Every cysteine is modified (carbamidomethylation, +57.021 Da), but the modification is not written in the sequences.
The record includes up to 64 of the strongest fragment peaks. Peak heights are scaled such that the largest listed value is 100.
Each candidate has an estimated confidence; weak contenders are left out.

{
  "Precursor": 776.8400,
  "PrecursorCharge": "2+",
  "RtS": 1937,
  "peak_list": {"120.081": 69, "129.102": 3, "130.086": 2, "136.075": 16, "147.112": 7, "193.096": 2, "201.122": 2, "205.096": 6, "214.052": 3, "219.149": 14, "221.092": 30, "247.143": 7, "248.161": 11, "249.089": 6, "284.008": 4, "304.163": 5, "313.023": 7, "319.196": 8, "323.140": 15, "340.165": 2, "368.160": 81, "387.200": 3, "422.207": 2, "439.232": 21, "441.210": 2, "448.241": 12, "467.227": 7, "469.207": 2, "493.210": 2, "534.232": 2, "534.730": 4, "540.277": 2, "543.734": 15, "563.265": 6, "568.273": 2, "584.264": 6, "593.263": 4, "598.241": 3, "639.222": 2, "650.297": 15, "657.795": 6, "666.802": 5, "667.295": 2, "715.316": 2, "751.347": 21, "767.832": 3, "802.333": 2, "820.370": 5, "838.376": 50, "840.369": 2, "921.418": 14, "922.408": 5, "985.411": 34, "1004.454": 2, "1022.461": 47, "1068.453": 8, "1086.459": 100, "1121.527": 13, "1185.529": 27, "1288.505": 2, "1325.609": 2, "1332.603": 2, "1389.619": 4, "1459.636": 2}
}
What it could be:
1) YGFVTM[Oxidation]STSDEATK: 90%
Precursor error: -7.0 ppm | Protein match: Scaffold attachment factor B2 (SAFB2, Q14151) | Residues: 450-463 | Measured neutral mass: 1551.665 Da | Stretches of unproven order: none
Assigned peaks:
  147.112 y1+
  248.161 y2+
  319.196 y3+
  448.241 y4+
  563.265 y5+
  650.297 y6+
  751.347 y7+
  838.376 y8+
  985.411 y9+
  493.210 y9++
  1086.459 y10+
  543.734 y10++
  1185.529 y11+
  593.263 y11++
  1332.603 y12+
  666.802 y12++
  1389.619 y13+
  221.092 b2+
  368.160 b3+
  467.227 b4+
  568.273 b5+
  715.316 b6+
  802.333 b7+
  129.102 y1-H2O+
  130.086 y1-NH3+
  820.370 y8-H2O+
  921.418 y9-CH4SO+
  1022.461 y10-CH4SO+
  1068.453 y10-H2O+
  534.730 y10-H2O++
  1121.527 y11-CH4SO+
  584.264 y11-H2O++
  657.795 y12-H2O++
  193.096 a2+
  340.165 a3+
  439.232 a4+
  540.277 a5+
  767.832 prec-H2O++
  201.122 int. VT
  205.096 int. GF
  219.149 int. FV-CO
  247.143 int. FV
  249.089 int. TM[Oxidation]
  304.163 int. GFV
  120.081 immonium F
  136.075 immonium Y

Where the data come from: The sample is from Homo sapiens. The technique used to fragment the peptides was HCD.